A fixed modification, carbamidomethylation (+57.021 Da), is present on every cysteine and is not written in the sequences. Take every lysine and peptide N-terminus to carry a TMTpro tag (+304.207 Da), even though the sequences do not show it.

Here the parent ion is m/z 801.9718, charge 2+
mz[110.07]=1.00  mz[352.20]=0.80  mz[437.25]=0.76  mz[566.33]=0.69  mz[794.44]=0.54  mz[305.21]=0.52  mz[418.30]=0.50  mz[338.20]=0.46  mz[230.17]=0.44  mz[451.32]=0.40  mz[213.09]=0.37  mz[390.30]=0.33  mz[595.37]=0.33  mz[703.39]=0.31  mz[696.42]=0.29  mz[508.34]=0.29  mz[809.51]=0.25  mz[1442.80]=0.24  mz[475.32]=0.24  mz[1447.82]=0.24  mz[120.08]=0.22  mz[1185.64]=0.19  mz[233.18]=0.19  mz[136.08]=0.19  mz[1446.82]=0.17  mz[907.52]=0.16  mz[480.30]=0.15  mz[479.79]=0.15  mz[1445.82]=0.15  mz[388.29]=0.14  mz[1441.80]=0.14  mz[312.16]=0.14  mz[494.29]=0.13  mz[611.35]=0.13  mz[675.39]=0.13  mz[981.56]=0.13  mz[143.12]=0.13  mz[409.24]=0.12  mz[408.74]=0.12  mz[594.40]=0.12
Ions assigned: {"y1": 451.32, "y2": 508.34, "y3": 595.37, "y4": 696.42, "y5": 809.51, "y7": 981.56, "y9": 1185.64, "b1": 418.30, "b2": 475.32, "b5": 794.44, "b6": 907.52, "a1": 390.30, "a3": 594.40, "imm. F": 120.08, "intact tag": 305.21}
Top hit: LGFGDLTSGK
Match confidence: 99%
Mods: only the fixed ones | Elemental formula: C60[13C]14H121N13[15N]4O21 | Backbone bonds with an ion: 8 of 9 | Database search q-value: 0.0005 | Protein: Cytochrome c oxidase assembly protein COX19 (COX19, Q49B96) | Residues: 76-85 | Organism: Homo sapiens | Neutral mass: 1601.929 Da

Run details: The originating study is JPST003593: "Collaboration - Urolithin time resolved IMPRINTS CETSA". The origin of the sample is Homo sapiens. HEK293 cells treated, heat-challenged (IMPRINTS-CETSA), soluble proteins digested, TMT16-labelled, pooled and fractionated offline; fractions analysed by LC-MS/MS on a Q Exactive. Conditions of this sample: strain: HEK293; material: cells; fraction: 18. Cleaved with trypsin. Peptides were fragmented with HCD and the spectra were recorded on Q Exactive.